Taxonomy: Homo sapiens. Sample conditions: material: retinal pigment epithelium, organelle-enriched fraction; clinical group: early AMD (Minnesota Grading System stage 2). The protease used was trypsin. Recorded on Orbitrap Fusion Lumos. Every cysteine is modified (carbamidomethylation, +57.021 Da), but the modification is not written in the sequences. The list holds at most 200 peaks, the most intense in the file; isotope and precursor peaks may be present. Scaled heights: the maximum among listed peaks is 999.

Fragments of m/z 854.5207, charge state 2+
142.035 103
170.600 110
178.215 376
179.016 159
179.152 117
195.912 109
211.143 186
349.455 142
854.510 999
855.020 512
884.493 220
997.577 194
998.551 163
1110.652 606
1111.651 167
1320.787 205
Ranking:
  RVELLSGEILPILQK, 0.85
Modifications: none
Mass error: -1.5 ppm
Matched intensity: 36%
Bond coverage: 4 of 14
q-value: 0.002
From protein: Peroxisomal acyl-coenzyme A oxidase 2 (ACOX2, Q99424)
Observed mass: 1707.027 Da
Order not fixed by the main ion series: R1-E8, P11-I12, L13-K15
Explained peaks: b10 = 1110.652, b8 = 884.493, b12 = 1320.787, b9 = 997.577, LP internal = 211.143, b10 isotope = 1111.651